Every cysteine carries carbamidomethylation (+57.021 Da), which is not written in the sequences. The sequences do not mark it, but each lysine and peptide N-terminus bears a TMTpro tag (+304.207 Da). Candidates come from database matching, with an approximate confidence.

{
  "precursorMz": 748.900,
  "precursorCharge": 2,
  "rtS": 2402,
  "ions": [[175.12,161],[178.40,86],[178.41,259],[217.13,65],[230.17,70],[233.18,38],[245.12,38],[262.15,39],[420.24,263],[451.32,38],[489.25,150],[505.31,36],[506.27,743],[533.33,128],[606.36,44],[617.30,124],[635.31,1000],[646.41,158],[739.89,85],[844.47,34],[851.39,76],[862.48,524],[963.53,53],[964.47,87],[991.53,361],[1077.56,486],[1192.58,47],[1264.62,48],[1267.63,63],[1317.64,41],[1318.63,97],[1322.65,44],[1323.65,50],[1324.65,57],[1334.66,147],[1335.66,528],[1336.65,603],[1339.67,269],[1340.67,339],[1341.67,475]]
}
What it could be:
  DLLTDEPFSR: 99%
Share of listed intensity explained: 57%
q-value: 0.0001
Protein's organism: Homo sapiens
Residues whose order the peaks leave open: T4-D5, P7-F8
Ion assignments: 175.12 y1, 262.15 y2, 506.27 y4, 635.31 y5, 851.39 y7, 964.47 y8, 1077.56 y9, 420.24 b1, 533.33 b2, 646.41 b3, 862.48 b5, 991.53 b6, 245.12 y2-NH3, 489.25 y4-NH3, 617.30 y5-H2O, 844.47 b5-H2O, 963.53 a6, 739.89 prec-H2O²⁺

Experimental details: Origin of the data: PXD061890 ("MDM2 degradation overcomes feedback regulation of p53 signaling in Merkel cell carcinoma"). The material is from Homo sapiens. Protein cleavage by trypsin. The mass spectrometer used was Orbitrap Fusion Lumos, with HCD as the fragmentation method.